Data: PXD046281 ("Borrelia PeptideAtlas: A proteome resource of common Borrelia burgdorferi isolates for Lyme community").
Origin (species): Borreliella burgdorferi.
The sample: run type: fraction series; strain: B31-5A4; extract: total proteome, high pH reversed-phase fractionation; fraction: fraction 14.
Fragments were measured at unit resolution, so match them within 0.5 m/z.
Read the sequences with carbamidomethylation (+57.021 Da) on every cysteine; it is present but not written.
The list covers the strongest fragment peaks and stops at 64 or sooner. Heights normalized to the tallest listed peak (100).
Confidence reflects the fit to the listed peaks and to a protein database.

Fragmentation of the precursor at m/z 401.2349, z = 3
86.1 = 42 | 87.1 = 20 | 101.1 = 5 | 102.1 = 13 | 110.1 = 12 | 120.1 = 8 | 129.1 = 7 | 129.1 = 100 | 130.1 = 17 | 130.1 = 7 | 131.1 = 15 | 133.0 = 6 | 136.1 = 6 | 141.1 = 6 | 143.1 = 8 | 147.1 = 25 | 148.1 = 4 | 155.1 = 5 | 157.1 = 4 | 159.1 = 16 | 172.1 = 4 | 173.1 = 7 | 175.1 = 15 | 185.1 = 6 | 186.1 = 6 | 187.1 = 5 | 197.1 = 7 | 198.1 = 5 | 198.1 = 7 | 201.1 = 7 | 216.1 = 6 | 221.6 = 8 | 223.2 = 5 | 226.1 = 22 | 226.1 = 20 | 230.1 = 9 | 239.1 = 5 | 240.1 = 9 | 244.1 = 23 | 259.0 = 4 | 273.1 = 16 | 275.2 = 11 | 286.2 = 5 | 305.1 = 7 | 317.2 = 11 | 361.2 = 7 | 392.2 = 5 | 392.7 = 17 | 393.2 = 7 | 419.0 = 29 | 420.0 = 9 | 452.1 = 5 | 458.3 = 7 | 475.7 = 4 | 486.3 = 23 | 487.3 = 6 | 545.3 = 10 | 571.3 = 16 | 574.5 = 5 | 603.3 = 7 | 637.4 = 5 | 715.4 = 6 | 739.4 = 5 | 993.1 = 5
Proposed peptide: unidentified
Measured neutral mass: 1200.683 Da